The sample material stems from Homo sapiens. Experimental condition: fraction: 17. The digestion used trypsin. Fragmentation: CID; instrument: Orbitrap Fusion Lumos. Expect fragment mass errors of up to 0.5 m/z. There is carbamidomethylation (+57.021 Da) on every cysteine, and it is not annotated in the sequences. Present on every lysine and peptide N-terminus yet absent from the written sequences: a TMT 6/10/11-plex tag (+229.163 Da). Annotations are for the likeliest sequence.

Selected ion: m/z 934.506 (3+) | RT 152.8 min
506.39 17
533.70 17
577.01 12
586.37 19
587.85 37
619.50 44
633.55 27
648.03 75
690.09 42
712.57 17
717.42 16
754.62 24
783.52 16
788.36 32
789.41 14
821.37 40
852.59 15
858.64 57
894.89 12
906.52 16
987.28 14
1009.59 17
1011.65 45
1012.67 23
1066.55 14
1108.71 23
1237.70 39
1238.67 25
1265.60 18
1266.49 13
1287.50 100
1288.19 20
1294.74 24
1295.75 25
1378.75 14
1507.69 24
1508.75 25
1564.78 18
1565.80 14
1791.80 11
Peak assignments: y7^2 at 506.39, y3 or b4 at 586.37, y9^2 at 619.50, b10^2 at 633.55, y10^2 at 648.03, b11^2 at 690.09, y11^2 at 712.57, b5 at 717.42, b12^2 at 754.62, b6 at 788.36, b6+i at 789.41, y7 at 1011.65, y7+i at 1012.67, y18^2 or b19^2 at 1108.71, y9 at 1237.70, y9+i at 1238.67, b10 at 1265.60, b10+i at 1266.49, b20^2 at 1287.50, y10 at 1294.74, b11 at 1378.75, b12 at 1507.69, b12+i at 1508.75, b13 at 1564.78, b13+i at 1565.80
Candidate: DAAVMAFGCILEGPEPSQLKPL 90%
Molecular formula: C120[13C]8H207N27[15N]2O36S2 | Cleavages seen: 8 of 21 | Source protein: Importin subunit beta-1 (KPNB1, Q14974) | Organism: Homo sapiens | Observed mass: 2800.496 Da | Peptide ends: one end was not made by the enzyme | Residues whose order the peaks leave open: D1-M5, F7-I10, P14-E15, P16-K20, P21-L22